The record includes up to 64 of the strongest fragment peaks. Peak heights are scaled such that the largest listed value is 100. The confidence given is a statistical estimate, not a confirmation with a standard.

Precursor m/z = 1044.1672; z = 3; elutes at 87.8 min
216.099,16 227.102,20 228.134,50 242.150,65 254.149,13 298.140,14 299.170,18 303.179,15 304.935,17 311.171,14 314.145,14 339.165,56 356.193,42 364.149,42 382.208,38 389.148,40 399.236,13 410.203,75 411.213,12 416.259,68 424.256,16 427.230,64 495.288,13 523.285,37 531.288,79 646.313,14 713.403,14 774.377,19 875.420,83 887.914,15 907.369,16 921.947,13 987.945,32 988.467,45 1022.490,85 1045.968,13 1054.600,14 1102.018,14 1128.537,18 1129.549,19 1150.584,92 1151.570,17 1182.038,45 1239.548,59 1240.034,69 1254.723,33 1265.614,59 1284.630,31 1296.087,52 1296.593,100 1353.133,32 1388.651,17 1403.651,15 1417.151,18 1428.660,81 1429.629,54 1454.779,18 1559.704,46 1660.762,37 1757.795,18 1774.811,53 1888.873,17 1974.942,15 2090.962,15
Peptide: ANIGAILDC(+57.02)LDSLNTMYDKFTQDDIQR
Probability: 99%
Other possibilities: none close
Chemical formula: C133H212N36O47S2
Precursor mass error: +1.6 ppm
Matched intensity: 69%
Bonds covered: 21 of 26
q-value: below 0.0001
From protein: Exocyst complex component 2 (DPMN_178179, A0A9D4EEP1)
Protein positions: 51-77
Peak annotations:
216.099,16(internal-NT) 227.102,20(n/a) 228.134,50(internal-NI) 242.150,65(internal-IQ) 254.149,13(n/a) 298.140,14(n/a) 299.170,18(b3) 303.179,15(y2) 304.935,17(n/a) 311.171,14(n/a) 314.145,14(n/a) 339.165,56(b4-NH3) 356.193,42(b4) 364.149,42(n/a) 382.208,38(n/a) 389.148,40(internal-LDC(+57.02)) 399.236,13(y3-NH3) 410.203,75(b5-NH3) 411.213,12(n/a) 416.259,68(y3) 424.256,16(n/a) 427.230,64(b5) 495.288,13(n/a) 523.285,37(b6-NH3) 531.288,79(y4) 646.313,14(y5) 713.403,14(n/a) 774.377,19(y6) 875.420,83(y7) 887.914,15(y14²⁺) 907.369,16(n/a) 921.947,13(n/a) 987.945,32(n/a) 988.467,45(n/a) 1022.490,85(y8) 1045.968,13(n/a) 1054.600,14(n/a) 1102.018,14(y18²⁺) 1128.537,18(b20²⁺) 1129.549,19(n/a) 1150.584,92(y9) 1151.570,17(n/a) 1182.038,45(y19²⁺) 1239.548,59(y20²⁺) 1240.034,69(n/a) 1254.723,33(n/a) 1265.614,59(y10) 1284.630,31(n/a) 1296.087,52(y21²⁺) 1296.593,100(y21²⁺ 13C) 1353.133,32(n/a) 1388.651,17(n/a) 1403.651,15(n/a) 1417.151,18(n/a) 1428.660,81(y11) 1429.629,54(n/a) 1454.779,18(n/a) 1559.704,46(y12) 1660.762,37(y13) 1757.795,18(y14-NH3) 1774.811,53(y14) 1888.873,17(n/a) 1974.942,15(y16) 2090.962,15(b19-H2O)

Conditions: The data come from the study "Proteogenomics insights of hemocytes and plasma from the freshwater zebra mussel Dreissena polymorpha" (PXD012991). The sample comes from Dreissena polymorpha. Proteins run briefly into SDS-PAGE, excised as a single band, trypsin digested; peptides analysed by LC-MS/MS on a Q Exactive HF. Proteins were digested with trypsin.